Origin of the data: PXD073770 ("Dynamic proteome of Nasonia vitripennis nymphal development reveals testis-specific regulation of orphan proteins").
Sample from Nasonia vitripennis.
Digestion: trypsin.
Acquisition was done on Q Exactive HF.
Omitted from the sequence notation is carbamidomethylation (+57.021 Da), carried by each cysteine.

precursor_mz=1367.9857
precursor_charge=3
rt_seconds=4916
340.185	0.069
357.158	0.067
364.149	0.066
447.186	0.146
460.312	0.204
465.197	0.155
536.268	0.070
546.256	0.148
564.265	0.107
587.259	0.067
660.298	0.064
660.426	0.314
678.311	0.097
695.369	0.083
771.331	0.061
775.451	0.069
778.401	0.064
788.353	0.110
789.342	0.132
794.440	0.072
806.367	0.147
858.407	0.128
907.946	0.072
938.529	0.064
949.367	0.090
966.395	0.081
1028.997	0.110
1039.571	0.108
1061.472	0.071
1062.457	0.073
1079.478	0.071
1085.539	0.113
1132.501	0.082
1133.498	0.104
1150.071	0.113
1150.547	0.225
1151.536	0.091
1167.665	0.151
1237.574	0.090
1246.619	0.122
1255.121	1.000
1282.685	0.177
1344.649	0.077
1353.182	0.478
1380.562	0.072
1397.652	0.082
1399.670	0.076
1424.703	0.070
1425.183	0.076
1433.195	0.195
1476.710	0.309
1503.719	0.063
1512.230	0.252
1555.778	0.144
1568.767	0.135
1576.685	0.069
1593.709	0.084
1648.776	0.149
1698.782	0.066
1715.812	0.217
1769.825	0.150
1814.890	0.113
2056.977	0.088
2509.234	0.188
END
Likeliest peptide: FTDTVNQCLASCPVPLELNQVCGTDDKTYDSISILK - 0.99
Calculated monoisotopic mass: 4100.9381 Da; Mass error: -0.7 ppm; Intensity explained: 89%; Cleavages seen: 24 of 35; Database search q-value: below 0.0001; Precursor neutral mass: 4100.935 Da
Assigned peaks: [(340.185, "int(PLE)"), (357.158, "int(CPV)"), (364.149, "b3"), (447.186, "b4-H2O"), (460.312, "y4"), (465.197, "b4"), (536.268, "a5"), (546.256, "b5-H2O"), (564.265, "b5"), (660.298, "b6-H2O"), (660.426, "y6"), (678.311, "b6"), (695.369, "int(PLELNQ)"), (775.451, "y7"), (778.401, "y14^2"), (788.353, "b7-H2O"), (789.342, "b7-NH3"), (806.367, "b7"), (858.407, "y15^2"), (907.946, "y16^2"), (938.529, "y8"), (949.367, "b8-NH3"), (966.395, "b8"), (1028.997, "y18^2"), (1039.571, "y9"), (1061.472, "b9-H2O"), (1062.457, "b9-NH3"), (1079.478, "b9"), (1085.539, "y19^2"), (1132.501, "b10-H2O"), (1133.498, "b10-NH3"), (1150.071, "y20^2"), (1167.665, "y10"), (1246.619, "y22-NH3^2"), (1255.121, "y22^2"), (1282.685, "y11"), (1353.182, "y24^2"), (1380.562, "b12-NH3"), (1424.703, "y25-NH3^2"), (1433.195, "y25^2"), (1476.710, "y26^2"), (1503.719, "y27-NH3^2"), (1512.230, "y27^2"), (1555.778, "y14"), (1568.767, "y28^2"), (1576.685, "b14-NH3"), (1593.709, "b14"), (1648.776, "y29^2"), (1698.782, "y15-NH3"), (1715.812, "y15"), (1769.825, "y31^2"), (1814.890, "y16"), (2056.977, "y18"), (2509.234, "y22")]